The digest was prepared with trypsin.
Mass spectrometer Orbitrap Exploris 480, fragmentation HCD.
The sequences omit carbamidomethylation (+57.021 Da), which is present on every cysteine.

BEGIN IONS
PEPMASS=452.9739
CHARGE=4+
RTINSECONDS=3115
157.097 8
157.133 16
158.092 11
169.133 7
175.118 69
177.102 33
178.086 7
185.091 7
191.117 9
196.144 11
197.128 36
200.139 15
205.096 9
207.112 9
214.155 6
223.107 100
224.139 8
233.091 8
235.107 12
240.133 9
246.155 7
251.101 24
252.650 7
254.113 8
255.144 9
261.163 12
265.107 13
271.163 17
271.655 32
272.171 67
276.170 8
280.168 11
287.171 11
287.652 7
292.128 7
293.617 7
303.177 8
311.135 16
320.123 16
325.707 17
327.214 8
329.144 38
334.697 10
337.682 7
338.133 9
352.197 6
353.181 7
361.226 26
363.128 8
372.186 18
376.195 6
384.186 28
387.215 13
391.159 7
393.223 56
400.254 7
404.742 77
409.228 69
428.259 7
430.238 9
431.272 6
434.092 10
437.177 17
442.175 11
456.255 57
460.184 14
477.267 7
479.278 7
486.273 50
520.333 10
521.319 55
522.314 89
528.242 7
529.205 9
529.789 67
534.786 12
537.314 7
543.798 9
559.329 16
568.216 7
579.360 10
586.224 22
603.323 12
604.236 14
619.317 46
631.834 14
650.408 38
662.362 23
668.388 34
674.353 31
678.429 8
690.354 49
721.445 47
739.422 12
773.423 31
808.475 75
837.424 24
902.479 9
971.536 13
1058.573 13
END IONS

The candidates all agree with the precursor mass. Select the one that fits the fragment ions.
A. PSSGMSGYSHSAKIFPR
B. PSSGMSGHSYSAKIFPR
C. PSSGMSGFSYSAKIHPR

Candidate C. The b and y ions that match come to 8 for A, 9 for B and 20 for C.

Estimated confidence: 0.99
Fragment assignments: 157.097 is a2, 158.092 is y1-NH3, 175.118 is y1, 177.102 is int. GF-CO, 185.091 is b2, 200.139 is int. AK, 205.096 is int. GF, 207.112 is int. FS-CO, 223.107 is int. SY-CO, 233.091 is int. SY-H2O, 235.107 is int. FS, 251.101 is int. SY, 254.113 is b3-H2O, 255.144 is y2-NH3, 272.171 is y2, 287.171 is int. SAK, 292.128 is int. SGF, 311.135 is b4-H2O, 320.123 is int. SYS-H2O, 325.707 is y5^2, 329.144 is b4, 338.133 is int. SYS, 361.226 is y6^2, 400.254 is int. SAKI, 404.742 is y7^2, 409.228 is y3, 442.175 is b5-H2O, 460.184 is b5, 477.267 is y8-H2O^2, 486.273 is y8^2, 522.314 is y4, 529.205 is b6-H2O, 529.789 is y9^2, 586.224 is b7-H2O, 603.323 is y10^2, 604.236 is b7, 631.834 is y11^2, 650.408 is y5, 721.445 is y6, 808.475 is y7, 971.536 is y8, 1058.573 is y9